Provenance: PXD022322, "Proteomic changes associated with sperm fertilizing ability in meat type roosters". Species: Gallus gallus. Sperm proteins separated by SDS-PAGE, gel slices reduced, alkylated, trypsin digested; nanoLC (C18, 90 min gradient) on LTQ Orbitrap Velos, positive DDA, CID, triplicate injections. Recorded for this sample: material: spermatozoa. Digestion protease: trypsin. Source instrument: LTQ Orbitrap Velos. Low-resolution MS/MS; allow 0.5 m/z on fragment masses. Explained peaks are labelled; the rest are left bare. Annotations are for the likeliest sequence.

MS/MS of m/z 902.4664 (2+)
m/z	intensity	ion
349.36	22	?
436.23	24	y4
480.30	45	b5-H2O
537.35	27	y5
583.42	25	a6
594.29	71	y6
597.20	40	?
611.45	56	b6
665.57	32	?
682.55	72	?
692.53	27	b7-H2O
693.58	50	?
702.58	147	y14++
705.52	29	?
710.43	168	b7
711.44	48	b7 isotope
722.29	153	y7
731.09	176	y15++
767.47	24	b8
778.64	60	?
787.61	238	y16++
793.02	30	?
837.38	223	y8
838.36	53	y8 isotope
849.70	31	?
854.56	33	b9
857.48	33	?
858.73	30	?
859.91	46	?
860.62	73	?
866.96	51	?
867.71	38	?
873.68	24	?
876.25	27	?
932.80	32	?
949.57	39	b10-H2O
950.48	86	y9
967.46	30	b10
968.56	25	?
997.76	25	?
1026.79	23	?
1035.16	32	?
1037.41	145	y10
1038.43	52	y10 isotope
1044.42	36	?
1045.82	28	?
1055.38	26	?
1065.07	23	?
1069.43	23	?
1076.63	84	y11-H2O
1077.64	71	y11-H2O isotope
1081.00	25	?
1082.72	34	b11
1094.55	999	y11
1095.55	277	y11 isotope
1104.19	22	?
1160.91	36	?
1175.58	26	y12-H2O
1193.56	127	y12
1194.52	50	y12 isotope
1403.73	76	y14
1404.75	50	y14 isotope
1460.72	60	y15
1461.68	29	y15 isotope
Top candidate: MVLGPLVGSIDQGTSSSR, probability 99%
Mods: none; Calculated mass: 1802.9196 Da; Error: -0.8 ppm; Intensity explained: 78%; Bonds covered: 12 of 17; Order taken from the database: M1-V2, P5-L6, S15-R18